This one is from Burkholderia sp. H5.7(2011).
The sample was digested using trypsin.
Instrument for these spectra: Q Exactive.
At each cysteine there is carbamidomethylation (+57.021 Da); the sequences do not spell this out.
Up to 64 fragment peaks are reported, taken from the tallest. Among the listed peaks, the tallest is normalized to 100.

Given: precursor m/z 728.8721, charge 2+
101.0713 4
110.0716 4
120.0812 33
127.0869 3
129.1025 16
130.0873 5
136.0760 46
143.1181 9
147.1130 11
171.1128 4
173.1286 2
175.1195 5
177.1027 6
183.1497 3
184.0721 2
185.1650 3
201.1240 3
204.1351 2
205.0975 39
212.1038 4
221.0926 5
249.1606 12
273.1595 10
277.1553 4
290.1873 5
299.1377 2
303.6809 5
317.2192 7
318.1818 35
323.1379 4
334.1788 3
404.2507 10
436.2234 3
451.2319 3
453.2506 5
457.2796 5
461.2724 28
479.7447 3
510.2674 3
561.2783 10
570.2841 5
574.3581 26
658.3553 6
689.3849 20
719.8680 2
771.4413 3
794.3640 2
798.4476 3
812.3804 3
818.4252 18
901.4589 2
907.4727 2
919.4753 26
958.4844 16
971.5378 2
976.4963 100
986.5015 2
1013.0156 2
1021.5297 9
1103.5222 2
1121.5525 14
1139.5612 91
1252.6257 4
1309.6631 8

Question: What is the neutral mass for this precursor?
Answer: Take the m/z, subtract 1.00728, multiply what remains by 2, and you get 1455.730 Da.

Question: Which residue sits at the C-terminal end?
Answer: K, that is, lysine.

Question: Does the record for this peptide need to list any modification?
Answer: None.

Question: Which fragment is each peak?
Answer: 120.0812 is imm F | 129.1025 is y1-H2O | 130.0873 is y1-NH3 | 136.0760 is imm Y | 143.1181 is GI-CO internal | 147.1130 is y1 | 171.1128 is GI internal | 177.1027 is a2 | 205.0975 is b2 | 221.0926 is YG internal | 249.1606 is IY-CO internal | 277.1553 is IY internal | 290.1873 is a3 | 317.2192 is y3 | 318.1818 is b3 | 334.1788 is GIY internal | 404.2507 is y4 | 451.2319 is y9-H2O 2+ | 461.2724 is y5 | 479.7447 is y10-H2O 2+ | 561.2783 is y11-H2O 2+ | 570.2841 is y11 2+ | 574.3581 is y6 | 689.3849 is y7 | 719.8680 is p-H2O 2+ | 818.4252 is y8 | 901.4589 is y9-H2O | 919.4753 is y9 | 958.4844 is y10-H2O | 976.4963 is y10 | 1121.5525 is y11-H2O | 1139.5612 is y11 | 1309.6631 is y13

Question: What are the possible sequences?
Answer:
  FGIYGTEDLGSGLK 99%